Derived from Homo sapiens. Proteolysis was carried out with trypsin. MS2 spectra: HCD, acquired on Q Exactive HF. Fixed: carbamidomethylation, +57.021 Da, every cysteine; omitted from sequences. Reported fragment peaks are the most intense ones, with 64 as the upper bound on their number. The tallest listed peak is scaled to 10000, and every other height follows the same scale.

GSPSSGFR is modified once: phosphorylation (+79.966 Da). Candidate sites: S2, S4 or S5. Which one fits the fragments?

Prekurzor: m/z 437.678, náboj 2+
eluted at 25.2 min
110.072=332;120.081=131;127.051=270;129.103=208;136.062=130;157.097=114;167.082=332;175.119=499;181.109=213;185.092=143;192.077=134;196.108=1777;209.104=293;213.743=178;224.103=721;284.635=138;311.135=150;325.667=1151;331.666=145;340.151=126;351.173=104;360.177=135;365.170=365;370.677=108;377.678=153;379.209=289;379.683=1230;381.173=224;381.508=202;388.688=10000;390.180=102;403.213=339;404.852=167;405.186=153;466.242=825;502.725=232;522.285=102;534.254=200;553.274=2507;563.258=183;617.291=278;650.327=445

Position of the modification: S2. Written out: GS(ph)PSSGFR. Ion evidence (y(6)++ at 325.667, y(5) at 553.274 and y(6) at 650.327) fits S2, not S4. Evidence: y(6)++ at 325.667, y(4) at 466.242 and y(5) at 553.274. Fits S2. Does not fit S5.

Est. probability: 99%
Annotation: 175.119: y(1), 379.209: y(3), 466.242: y(4), 553.274: y(5), 650.327: y(6), 325.667: y(6)++, 360.177: y(7)-H3PO4++, 127.051: b(2)-H3PO4, 224.103: b(3)-H3PO4, 311.135: b(4)-H3PO4, 388.688: prec-H3PO4++, 157.097: internal PS-CO, 167.082: internal PS-H2O, 185.092: internal PS, 120.081: imm F